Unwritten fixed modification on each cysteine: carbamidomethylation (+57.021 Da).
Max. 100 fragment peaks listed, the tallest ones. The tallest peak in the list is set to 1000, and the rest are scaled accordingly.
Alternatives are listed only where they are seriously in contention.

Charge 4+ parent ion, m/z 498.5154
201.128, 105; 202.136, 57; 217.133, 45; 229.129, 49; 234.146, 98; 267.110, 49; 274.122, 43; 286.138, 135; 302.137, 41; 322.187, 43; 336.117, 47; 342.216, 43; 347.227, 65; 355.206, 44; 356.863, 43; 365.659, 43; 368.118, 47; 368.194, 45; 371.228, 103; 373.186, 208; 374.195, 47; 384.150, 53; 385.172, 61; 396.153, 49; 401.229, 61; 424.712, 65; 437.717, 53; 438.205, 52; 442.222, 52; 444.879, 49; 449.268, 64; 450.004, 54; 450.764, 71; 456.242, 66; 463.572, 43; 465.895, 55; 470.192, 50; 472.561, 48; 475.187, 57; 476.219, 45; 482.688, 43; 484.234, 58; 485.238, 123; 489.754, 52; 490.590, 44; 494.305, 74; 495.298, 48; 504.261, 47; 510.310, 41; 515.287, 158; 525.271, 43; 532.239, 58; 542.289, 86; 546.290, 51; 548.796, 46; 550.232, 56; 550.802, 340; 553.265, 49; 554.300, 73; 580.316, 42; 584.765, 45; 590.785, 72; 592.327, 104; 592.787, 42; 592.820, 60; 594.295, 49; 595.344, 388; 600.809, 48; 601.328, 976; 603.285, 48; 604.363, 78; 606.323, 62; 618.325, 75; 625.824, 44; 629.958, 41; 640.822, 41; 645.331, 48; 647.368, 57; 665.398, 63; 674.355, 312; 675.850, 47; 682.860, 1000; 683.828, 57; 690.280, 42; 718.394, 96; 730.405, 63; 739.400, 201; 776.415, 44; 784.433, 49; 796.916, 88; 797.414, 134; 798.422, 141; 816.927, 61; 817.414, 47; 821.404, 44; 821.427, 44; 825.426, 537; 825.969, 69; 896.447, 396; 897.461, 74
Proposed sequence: DIIGDIYTAEVHHVRPR (confidence 99%)
Modifications: none; Cleavages seen: 9 of 16; Precursor neutral mass: 1990.032 Da; Order not fixed by the main ion series: D1-I3, H12-R17
Identified fragments: 286.138 [internal IGD] | 374.195 [internal VHH] | 401.229 [y6^2+] | 450.764 [y7^2+] | 510.310 [y4-NH3] | 515.287 [y8^2+] | 542.289 [y9-NH3^2+] | 550.802 [y9^2+] | 592.327 [y10-H2O^2+] | 592.820 [y10-NH3^2+] | 601.328 [y10^2+] | 647.368 [y5-NH3] | 674.355 [y11-NH3^2+] | 682.860 [y11^2+] | 739.400 [y12^2+] | 784.433 [y6-NH3] | 796.916 [y13^2+] | 797.414 [y13^2+ iso1] | 825.426 [y14^2+]

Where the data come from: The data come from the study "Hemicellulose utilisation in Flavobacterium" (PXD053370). In terms of species, the sample is from Flavobacterium sp. F52. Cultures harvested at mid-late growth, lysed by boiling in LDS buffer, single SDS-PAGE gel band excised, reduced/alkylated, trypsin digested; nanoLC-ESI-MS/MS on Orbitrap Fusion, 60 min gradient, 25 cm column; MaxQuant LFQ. Sample details: material: whole cells; medium: minimal A medium with glucose. The protease here was trypsin. Mass spectrometer used: Orbitrap Fusion.